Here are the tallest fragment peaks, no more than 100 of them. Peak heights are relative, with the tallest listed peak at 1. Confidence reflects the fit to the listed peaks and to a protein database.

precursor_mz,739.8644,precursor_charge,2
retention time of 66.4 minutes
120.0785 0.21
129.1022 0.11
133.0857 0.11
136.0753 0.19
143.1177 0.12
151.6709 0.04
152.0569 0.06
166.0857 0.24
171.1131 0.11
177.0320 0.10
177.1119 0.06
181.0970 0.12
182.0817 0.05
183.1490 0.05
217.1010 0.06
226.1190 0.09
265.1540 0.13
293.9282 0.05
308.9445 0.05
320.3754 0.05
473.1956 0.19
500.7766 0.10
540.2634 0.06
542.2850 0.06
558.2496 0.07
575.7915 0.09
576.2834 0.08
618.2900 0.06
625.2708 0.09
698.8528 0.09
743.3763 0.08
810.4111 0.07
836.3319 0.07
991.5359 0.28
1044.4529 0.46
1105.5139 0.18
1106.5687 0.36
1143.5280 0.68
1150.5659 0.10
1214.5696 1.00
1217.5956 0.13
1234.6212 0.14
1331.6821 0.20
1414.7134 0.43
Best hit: M[+15.9949]PQDWDRVVAVF
Confidence: confident, 99%
Formula: C67H99N17O19S
Calculated monoisotopic mass: 1477.7024 Da
Cleavages seen: 9 of 11
From protein: Parafibromin (CDC73, Q6P1J9)
Location: 435-446
Observed mass: 1477.714 Da
Assignments: 120.0785: imm(F), 143.1177: internal-VA-CO, 166.0857: y1+, 171.1131: internal-VA, 181.0970: b2-CH4SO+, 217.1010: a2+, 226.1190: internal-PQ, 265.1540: y2+, 473.1956: b7++, 991.5359: y8+, 1044.4529: b8+, 1106.5687: y9+, 1143.5280: b9+, 1150.5659: b10-CH4SO+, 1214.5696: b10+, 1217.5956: y10-NH3+, 1234.6212: y10+, 1331.6821: y11+

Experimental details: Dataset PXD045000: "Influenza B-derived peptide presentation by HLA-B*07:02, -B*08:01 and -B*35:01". Source organism: Homo sapiens. Recorded for this sample: strain: C1R.B*35:01; material: B-lymphoblastoid cells; genotype: transfected with HLA-B*35:01; treatment: uninfected; extract: HLA class I peptides immunopurified with W6/32 antibody; fraction: pool 9. Which protease was used? None; the peptides were measured undigested. Run on Q Exactive.